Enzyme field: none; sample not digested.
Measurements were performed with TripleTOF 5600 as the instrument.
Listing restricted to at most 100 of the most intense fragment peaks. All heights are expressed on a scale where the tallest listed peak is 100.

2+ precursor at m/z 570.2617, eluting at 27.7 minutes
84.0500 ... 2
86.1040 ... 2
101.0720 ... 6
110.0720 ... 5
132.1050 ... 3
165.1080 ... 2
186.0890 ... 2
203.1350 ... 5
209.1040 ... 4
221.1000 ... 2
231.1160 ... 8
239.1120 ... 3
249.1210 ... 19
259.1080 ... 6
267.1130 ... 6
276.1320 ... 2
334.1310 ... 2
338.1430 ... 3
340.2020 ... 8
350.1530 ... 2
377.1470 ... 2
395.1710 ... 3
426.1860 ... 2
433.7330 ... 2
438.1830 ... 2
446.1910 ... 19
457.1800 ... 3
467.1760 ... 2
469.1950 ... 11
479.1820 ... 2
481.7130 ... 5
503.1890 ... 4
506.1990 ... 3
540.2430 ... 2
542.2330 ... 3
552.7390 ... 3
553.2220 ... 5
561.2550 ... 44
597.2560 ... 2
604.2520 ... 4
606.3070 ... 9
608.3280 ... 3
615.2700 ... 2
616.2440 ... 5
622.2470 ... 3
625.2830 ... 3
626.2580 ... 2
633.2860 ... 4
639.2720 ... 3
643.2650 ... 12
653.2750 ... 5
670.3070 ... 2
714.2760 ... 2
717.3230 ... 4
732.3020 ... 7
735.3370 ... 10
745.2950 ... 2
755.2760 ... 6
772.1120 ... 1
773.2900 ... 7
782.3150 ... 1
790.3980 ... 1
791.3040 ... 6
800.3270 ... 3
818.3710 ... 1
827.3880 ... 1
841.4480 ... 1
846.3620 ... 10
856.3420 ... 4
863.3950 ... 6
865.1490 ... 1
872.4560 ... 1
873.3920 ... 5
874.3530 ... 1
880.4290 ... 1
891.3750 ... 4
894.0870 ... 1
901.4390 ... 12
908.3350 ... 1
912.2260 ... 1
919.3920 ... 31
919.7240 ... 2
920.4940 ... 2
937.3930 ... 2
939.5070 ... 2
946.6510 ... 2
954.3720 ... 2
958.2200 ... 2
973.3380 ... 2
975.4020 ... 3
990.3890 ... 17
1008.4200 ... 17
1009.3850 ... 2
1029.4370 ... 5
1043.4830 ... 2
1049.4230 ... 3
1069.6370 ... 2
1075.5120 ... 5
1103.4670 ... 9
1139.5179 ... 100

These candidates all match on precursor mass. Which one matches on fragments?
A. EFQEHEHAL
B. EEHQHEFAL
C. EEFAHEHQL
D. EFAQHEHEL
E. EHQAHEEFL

It is A, EFQEHEHAL. The counts of b and y ions that match are 9 for A, 4 for B, 1 for C, 2 for D and 4 for E.

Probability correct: 99%
Assignments:
mz,ion
203.14,y2
340.20,y3
606.31,y5
735.34,y6
863.40,y7
800.33,b6
937.39,b7
469.20,b7 2+
1008.42,b8
717.32,y6-H2O
846.36,y7-NH3
259.11,b2-H2O
653.28,b5-H2O
782.32,b6-H2O
990.39,b8-H2O
249.12,a2
561.26,precursor-H2O 2+
1139.52,precursor
395.17,int. QEH
101.07,immonium Q
110.07,immonium H